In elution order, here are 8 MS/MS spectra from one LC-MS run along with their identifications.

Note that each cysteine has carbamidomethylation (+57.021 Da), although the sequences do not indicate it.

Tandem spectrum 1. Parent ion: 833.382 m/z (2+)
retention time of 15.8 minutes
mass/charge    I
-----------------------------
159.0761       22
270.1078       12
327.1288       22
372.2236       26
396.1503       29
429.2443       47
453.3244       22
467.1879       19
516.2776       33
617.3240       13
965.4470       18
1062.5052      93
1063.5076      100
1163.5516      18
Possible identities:
#1 EGTGSATPSSSSTSGPAGK (90%)
Share of listed intensity explained: 85%
From protein: Eukaryotic translation initiation factor 3 subunit H (EIF3H, A0A9L0TIV4)
Organism: Equus caballus
Interpreted peaks:
a2 159.0761
b3-H2O 270.1078
b4-H2O 327.1288
y4 372.2236
y5 429.2443
y6 516.2776
y7 617.3240
y11 965.4470
y12 1062.5052
y12 iso1 1063.5076
y13 1163.5516

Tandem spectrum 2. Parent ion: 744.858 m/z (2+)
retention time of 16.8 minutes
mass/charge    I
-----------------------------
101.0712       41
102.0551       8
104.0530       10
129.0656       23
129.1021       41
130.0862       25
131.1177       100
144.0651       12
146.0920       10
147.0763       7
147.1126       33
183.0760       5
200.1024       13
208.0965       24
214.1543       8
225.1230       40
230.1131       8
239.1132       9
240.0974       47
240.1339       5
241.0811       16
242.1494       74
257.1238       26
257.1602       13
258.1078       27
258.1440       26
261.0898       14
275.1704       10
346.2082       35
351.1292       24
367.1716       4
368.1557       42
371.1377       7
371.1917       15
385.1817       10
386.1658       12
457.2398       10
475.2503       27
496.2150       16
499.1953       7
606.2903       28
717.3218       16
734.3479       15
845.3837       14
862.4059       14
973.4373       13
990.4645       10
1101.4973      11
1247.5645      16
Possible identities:
#1 LQEQQQQMEAQK (99%)
Share of listed intensity explained: 74%
Interpreted peaks:
Q immonium 101.0712
E immonium 102.0551
M immonium 104.0530
y1-H2O 129.1021
y1-NH3 130.0862
y1 147.1126
int. AQ 200.1024
a2 214.1543
b2-NH3 225.1230
int. QE-CO 230.1131
int. QE-H2O 240.0974
b2 242.1494
int. QQ 257.1238
y2-H2O 257.1602
int. QE 258.1078
y2-NH3 258.1440
int. ME 261.0898
y2 275.1704
y3 346.2082
int. QEQ-H2O 368.1557
b3 371.1917
int. QQQ 385.1817
int. QEQ 386.1658
y4-H2O 457.2398
y4 475.2503
y5 606.2903
y6-NH3 717.3218
y6 734.3479
y7-NH3 845.3837
y7 862.4059
y8-NH3 973.4373
y8 990.4645
y9-NH3 1101.4973
y10 1247.5645

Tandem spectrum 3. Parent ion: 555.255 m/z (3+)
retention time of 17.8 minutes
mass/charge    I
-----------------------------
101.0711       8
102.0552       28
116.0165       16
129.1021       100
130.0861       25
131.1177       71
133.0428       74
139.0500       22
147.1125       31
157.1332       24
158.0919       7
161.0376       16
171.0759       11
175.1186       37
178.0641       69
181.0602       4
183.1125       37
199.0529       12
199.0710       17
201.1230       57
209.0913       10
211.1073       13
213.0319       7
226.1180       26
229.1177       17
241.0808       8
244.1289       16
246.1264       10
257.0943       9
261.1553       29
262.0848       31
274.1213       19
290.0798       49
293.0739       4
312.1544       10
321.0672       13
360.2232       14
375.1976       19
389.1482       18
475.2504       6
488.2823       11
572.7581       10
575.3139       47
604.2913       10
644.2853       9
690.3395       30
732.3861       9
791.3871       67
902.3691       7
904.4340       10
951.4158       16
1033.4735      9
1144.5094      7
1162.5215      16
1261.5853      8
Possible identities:
#1 LCEVEEGDKEDVNK (99%)
Share of listed intensity explained: 34%
From protein: Aldehyde dehydrogenase 1A1 (ALDH1A1, P15437)
Organism: Equus caballus
Interpreted peaks:
E immonium 102.0552
y1-H2O 129.1021
y1-NH3 130.0861
C(cam) immonium 133.0428
y1 147.1125
y2-NH3 244.1289
a2 246.1264
y2 261.1553
b2 274.1213
y3 360.2232
y4 475.2504
y10-H2O++ 572.7581
y5 604.2913
y6 732.3861
y8 904.4340
y9 1033.4735
y10-H2O 1144.5094
y10 1162.5215
y11 1261.5853
Likely co-fragmented peptide: CCTDSLAER (2+, m/z 556.23): y1 175.1186, b2 321.0672, y3 375.1976, y4 488.2823, y5 575.3139, y6 690.3395, y7 791.3871, y8 951.4158

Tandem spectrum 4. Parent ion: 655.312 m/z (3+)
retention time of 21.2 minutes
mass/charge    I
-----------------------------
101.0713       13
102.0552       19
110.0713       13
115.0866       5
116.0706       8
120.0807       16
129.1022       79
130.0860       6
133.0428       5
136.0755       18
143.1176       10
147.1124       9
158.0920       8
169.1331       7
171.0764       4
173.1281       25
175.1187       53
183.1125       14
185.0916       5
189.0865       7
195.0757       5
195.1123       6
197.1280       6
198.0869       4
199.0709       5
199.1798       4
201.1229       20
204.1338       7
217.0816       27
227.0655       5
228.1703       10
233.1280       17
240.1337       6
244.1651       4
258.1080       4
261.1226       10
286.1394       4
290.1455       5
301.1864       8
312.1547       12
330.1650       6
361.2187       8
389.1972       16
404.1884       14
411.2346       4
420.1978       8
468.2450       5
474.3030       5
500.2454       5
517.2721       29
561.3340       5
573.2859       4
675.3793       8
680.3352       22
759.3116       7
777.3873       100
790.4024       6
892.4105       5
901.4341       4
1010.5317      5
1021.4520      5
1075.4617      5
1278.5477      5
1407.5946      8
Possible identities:
#1 ISEVKEEQEDPYLNDR (99%)
Share of listed intensity explained: 61%
From protein: Fibulin-1 (FBLN1, A0A3Q2GXX5)
Organism: Equus caballus
Interpreted peaks:
Q immonium 101.0713
E immonium 102.0552
Y immonium 136.0755
y1-NH3 158.0920
a2 173.1281
y1 175.1187
b2-H2O 183.1125
int. SE-CO 189.0865
int. SE-H2O 199.0709
b2 201.1229
int. SE 217.0816
int. VK 228.1703
int. PY-CO 233.1280
int. EQ 258.1080
int. PY 261.1226
y2 290.1455
b3-H2O 312.1547
b3 330.1650
y6++ 389.1972
y3 404.1884
y4-NH3 500.2454
y4 517.2721
y5 680.3352
y6 777.3873
y7 892.4105
y8 1021.4520
y10 1278.5477
y11 1407.5946

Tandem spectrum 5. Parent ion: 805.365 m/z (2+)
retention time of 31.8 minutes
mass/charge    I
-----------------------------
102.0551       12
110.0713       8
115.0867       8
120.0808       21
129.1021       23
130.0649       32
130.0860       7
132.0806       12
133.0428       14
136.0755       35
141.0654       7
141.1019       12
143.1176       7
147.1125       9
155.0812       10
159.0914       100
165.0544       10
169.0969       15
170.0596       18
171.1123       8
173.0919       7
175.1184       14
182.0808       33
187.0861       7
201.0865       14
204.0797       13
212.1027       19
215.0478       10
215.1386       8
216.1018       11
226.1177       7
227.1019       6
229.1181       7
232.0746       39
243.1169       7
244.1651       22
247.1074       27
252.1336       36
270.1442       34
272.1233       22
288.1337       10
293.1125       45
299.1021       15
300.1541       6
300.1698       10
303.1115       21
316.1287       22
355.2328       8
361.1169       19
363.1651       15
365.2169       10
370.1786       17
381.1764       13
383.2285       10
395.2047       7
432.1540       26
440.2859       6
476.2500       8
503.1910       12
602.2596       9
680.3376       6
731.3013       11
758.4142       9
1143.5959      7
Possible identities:
#1 ACAEAVEPATLWEY (99%)
Share of listed intensity explained: 48%
From protein: Fascin (FSCN1, A0A3Q2HA81)
Organism: Equus caballus
Interpreted peaks:
E immonium 102.0551
C(cam) immonium 133.0428
Y immonium 136.0755
W immonium 159.0914
y1 182.0808
a2 204.0797
b2 232.0746
int. PAT-H2O 252.1336
int. PAT 270.1442
int. AEA 272.1233
y2-H2O 293.1125
int. EAV 300.1541
b3 303.1115
int. CAE 361.1169
int. PATL 383.2285
b4 432.1540
b5 503.1910
b6 602.2596
b7 731.3013

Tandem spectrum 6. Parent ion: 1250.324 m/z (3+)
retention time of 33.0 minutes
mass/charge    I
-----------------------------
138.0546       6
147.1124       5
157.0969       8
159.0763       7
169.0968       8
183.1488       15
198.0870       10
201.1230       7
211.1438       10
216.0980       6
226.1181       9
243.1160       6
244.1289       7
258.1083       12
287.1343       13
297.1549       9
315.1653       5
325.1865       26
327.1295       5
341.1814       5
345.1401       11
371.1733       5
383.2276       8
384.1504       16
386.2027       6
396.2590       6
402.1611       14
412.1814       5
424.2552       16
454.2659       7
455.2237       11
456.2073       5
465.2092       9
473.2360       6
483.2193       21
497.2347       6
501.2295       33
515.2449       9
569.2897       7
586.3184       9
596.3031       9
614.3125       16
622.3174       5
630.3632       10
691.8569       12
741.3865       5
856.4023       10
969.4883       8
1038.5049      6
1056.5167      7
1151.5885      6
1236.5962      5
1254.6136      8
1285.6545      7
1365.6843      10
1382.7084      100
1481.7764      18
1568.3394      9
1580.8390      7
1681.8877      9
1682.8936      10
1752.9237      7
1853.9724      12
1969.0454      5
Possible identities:
#1 VGSAADIPINVSETDLSLLTATVVPPSGREEPCLLK (90%)
Share of listed intensity explained: 72%
From protein: Filamin A (FLNA, F7BH02)
Organism: Equus caballus
Interpreted peaks:
y1 147.1124
b2 157.0969
int. SA 159.0763
int. IP-CO 183.1488
int. GSA-H2O 198.0870
int. LS 201.1230
int. IP 211.1438
int. GSA 216.0980
b3-H2O 226.1181
b3 244.1289
int. AAD 258.1083
int. GSAA 287.1343
b4-H2O 297.1549
b4 315.1653
int. PIN 325.1865
int. SAAD 345.1401
int. PCL 371.1733
b5 386.2027
int. PINV 424.2552
a6 473.2360
b6-H2O 483.2193
b6 501.2295
a7 586.3184
b7-H2O 596.3031
b7 614.3125
y5 630.3632
y12++ 691.8569
y13++ 741.3865
y11 1285.6545
y12-NH3 1365.6843
y12 1382.7084
y13 1481.7764
y29++ 1568.3394
y14 1580.8390
y15 1681.8877
y15 iso1 1682.8936
y16 1752.9237
y17 1853.9724

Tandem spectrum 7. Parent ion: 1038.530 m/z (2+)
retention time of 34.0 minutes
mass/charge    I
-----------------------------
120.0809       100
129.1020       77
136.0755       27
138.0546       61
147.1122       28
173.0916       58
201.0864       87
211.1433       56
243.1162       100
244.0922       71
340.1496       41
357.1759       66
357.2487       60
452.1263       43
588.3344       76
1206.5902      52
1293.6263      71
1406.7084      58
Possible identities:
#1 AELDQLLSGFGLEDSGSPLK (90%)
Share of listed intensity explained: 76%
From protein: Tensin 3 (TNS3, A0A3Q2I8X2)
Organism: Equus caballus
Interpreted peaks:
F immonium 120.0809
y1-H2O 129.1020
y1 147.1122
a2 173.0916
b2 201.0864
int. PL 211.1433
int. DQ 244.0922
int. LDQ 357.1759
y3 357.2487
y6 588.3344
y12 1206.5902
y13 1293.6263
y14 1406.7084

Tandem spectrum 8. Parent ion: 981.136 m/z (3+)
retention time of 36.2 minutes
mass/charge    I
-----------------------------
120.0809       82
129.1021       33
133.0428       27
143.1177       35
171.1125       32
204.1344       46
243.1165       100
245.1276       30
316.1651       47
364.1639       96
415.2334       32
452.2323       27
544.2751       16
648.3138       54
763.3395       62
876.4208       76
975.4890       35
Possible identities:
#1 VADSSPFAVELLLSDDCFVLDNGLCGK (90%)
Share of listed intensity explained: 85%
From protein: Macrophage-capping protein (CAPG, A0A3Q2H7R9)
Organism: Equus caballus
Interpreted peaks:
F immonium 120.0809
y1-H2O 129.1021
C(cam) immonium 133.0428
a2 143.1177
b2 171.1125
y2 204.1344
int. PF 245.1276
int. PFA 316.1651
y3 364.1639
int. PFAV 415.2334
int. PFAVE 544.2751
y6 648.3138
y7 763.3395
y8 876.4208
y9 975.4890

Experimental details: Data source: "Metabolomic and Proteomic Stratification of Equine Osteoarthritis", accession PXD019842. Organism of origin: Equus caballus. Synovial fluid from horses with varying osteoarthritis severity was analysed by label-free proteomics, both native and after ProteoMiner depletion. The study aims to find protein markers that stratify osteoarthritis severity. The sample: material: synovial fluid; extract: ProteoMiner depleted. Proteolysis was carried out with trypsin. Instrument of acquisition: Q Exactive.